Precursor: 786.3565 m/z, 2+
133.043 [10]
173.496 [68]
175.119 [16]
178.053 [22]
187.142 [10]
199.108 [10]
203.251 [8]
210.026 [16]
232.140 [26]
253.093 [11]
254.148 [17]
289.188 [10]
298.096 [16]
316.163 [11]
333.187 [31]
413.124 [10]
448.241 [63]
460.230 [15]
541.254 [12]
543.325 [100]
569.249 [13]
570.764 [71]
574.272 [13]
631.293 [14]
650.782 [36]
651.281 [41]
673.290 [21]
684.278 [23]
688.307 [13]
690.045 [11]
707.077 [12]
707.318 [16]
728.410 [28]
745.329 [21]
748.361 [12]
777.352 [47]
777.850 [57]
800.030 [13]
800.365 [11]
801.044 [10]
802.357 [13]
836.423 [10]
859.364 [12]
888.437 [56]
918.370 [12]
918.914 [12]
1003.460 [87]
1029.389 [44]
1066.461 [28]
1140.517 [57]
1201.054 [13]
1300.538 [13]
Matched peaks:
- Imm-C(cam), 133.043
- y1, 175.119
- y2, 232.140
- int HD, 253.093
- b3-H2O, 254.148
- int C[Carbamidomethyl]H, 298.096
- y3-NH3, 316.163
- y3, 333.187
- int C[Carbamidomethyl]HD, 413.124
- a5, 541.254
- y5, 543.325
- b5, 569.249
- y10^2, 570.764
- y11^2, 650.782
- y11^2 M+1, 651.281
- b6, 684.278
- y12^2, 707.318
- y7, 728.410
- prec-H2O^2, 777.352
- prec-NH3^2, 777.850
- y8, 888.437
- y9, 1003.460
- b9, 1029.389
- y10, 1140.517
- y11, 1300.538
Interpretation: GTLC[Carbamidomethyl]HDC[Carbamidomethyl]GQPITGR
Conf.: 99%
Other candidates: none
Modified residues: carbamidomethylation on C4 and carbamidomethylation on C7 | Formula: C62H102N22O22S2 | Precursor mass error: +0.3 ppm | Share of listed intensity explained: 64% | Bond coverage: 10 of 13 | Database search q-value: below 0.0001 | Observed mass: 1570.698 Da | Residues the ladder does not order: G1-T2, G8-Q9, P10-I11

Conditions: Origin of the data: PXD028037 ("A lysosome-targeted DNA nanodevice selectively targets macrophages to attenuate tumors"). The sample was prepared from Mus musculus. The proteins underwent trypsin digestion. Instrument and fragmentation method: Orbitrap Fusion Lumos, HCD.